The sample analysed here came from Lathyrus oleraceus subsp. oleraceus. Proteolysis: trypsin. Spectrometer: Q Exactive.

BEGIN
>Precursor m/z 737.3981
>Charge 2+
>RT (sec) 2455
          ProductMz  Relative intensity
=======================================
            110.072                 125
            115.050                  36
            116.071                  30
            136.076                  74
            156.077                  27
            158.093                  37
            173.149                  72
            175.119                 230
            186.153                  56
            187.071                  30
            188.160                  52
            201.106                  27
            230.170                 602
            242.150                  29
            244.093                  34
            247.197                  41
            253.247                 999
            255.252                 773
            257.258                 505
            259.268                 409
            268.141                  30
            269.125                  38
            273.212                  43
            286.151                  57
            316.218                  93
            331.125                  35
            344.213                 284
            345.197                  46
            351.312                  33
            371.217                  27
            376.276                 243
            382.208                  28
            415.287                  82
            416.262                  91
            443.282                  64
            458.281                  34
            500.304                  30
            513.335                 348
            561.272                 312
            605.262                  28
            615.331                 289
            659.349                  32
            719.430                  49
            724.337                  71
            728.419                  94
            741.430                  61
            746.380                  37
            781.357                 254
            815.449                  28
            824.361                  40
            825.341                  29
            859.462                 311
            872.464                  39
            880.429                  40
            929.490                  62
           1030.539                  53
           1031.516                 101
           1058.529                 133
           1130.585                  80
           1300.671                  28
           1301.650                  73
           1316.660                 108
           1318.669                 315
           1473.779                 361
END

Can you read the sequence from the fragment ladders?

Charge 2+ and m/z 737.3981 put the neutral mass of the precursor at 1472.782 Da.

y series from the C-terminal end, starting value H2O + H+ (19.018):
y1 175.119: +156.101 = R
y3 416.262: +241.143 = a gap that may be L/I + Q (this step gives no order)
y? 659.349: +243.087 = a gap that may be D + Q, or E + N, or G + W (this step gives no order)
y? 746.380: +87.031 = S
y? 859.462: +113.082 = L/I
y? 1031.516: +172.054 = a gap that may be D + G (this step gives no order)
y? 1130.585: +99.069 = V
Whole peptide (MH+) minus the last y ion: 343.20 = N with the terminal +229.16

b-ion ladder, read starting at the N-terminus, from a single proton (1.007):
b1 344.213: +343.206 = N with the terminal +229.16
b2 443.282: +99.069 = V
b3 500.304: +57.022 = G
b4 615.331: +115.027 = D
b5 728.419: +113.088 = L/I
b6 815.449: +87.030 = S
b7 872.464: +57.015 = G
b8 929.490: +57.026 = G
b9 1058.529: +129.039 = E
Final b -> MH+ less water: 397.25 = an unassigned stretch

That gives (+229.16)-NVGDLSGGE<gap 241.143>R; these steps do not settle the rest. L is written for L/I.

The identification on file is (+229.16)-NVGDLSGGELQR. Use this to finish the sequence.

241.143 = LQ (calculated 241.143)
The whole peptide comes to 1472.779 Da, against 1472.782 measured.

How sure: 99%
Peaks accounted for:
m/z 230.170: tag ion
m/z 1473.779: precursor
m/z 859.462: y8
m/z 615.331: b4
m/z 344.213: b1
m/z 175.119: y1
m/z 1058.529: b9
m/z 1031.516: y10
m/z 728.419: b5
m/z 316.218: a1
m/z 416.262: y3
m/z 415.287: a2
m/z 1130.585: y11
m/z 443.282: b2
m/z 929.490: b8
m/z 286.151: y2-NH3
m/z 1030.539: a9
m/z 872.464: b7
m/z 746.380: y7
m/z 158.093: y1-NH3
m/z 331.125: int SGGE
m/z 244.093: int GGE
m/z 659.349: y6
m/z 500.304: b3
m/z 815.449: b6